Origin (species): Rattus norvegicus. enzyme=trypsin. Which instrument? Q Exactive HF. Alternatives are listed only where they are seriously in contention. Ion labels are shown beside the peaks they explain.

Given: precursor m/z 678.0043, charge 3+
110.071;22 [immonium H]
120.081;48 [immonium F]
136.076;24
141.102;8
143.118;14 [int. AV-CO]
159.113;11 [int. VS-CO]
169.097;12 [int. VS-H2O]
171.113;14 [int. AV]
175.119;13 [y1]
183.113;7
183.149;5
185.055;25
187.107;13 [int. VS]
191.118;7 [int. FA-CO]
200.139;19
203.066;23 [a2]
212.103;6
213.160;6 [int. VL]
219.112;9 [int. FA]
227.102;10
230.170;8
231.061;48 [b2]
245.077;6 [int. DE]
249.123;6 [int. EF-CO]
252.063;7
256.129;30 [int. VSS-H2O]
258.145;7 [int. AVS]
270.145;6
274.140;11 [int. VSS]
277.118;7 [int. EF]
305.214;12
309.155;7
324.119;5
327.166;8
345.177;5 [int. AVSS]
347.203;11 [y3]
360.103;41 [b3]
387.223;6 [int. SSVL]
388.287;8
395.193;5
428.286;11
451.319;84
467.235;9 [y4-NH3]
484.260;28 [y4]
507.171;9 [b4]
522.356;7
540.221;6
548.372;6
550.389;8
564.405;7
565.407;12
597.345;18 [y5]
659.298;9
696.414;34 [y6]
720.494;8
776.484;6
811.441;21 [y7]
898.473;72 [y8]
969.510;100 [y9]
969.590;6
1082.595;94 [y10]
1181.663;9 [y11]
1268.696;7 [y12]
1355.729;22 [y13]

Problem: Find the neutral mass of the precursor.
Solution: Evaluating 3 × (m/z − 1.00728) gives 2030.991 Da.

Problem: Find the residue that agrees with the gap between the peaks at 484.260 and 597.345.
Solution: With a residue mass of 113.084, leucine or isoleucine (L/I) matches the gap of 113.085.

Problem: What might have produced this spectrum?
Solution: DDEFAVSSVLASDVIHATR
ID confidence: 0.99
Other possibilities: none found